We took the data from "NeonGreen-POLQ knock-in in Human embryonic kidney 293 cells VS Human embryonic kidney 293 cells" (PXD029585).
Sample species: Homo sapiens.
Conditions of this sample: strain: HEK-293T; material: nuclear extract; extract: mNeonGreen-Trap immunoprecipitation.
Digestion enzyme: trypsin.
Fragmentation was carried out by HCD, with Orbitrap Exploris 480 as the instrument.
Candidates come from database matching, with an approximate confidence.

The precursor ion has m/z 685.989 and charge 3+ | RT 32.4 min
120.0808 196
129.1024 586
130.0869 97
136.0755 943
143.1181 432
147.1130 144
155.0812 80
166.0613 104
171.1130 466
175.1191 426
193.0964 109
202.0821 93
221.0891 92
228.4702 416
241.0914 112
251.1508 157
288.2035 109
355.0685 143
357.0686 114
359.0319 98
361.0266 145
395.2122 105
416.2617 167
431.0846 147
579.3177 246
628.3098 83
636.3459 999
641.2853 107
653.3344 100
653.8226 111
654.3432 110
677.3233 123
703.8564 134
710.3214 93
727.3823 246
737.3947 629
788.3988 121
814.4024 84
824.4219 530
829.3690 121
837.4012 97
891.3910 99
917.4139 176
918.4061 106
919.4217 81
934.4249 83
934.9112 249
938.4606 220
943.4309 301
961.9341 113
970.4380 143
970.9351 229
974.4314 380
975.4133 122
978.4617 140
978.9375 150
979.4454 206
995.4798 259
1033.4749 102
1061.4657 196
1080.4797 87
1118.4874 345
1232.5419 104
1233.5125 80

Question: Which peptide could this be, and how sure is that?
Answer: VAAERAESCGSGNSTGYQIR - almost certain, 99%

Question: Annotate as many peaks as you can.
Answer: 136.0755 is imm Y | 143.1181 is a2 | 171.1130 is b2 | 175.1191 is y1 | 202.0821 is internal-NS | 288.2035 is y2 | 416.2617 is y3 | 579.3177 is y4 | 636.3459 is y5 | 727.3823 is b7 | 737.3947 is y6 | 814.4024 is b8 | 824.4219 is y7 | 917.4139 is b9 | 934.4249 is y18-H2O²⁺ | 934.9112 is y18-NH3²⁺ | 938.4606 is y8 | 943.4309 is y18²⁺ | 970.4380 is y19-NH3²⁺ | 970.9351 is y19-NH3²⁺ M+1 | 974.4314 is b10 | 978.4617 is y9-NH3 | 978.9375 is y19²⁺ | 979.4454 is y19²⁺ M+1 | 995.4798 is y9 | 1033.4749 is a11 | 1061.4657 is b11 | 1118.4874 is b12 | 1232.5419 is b13

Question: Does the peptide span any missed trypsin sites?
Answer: 1 in total, after R5.

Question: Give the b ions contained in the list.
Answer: b2, b7, b8, b9, b10, b11, b12 and b13.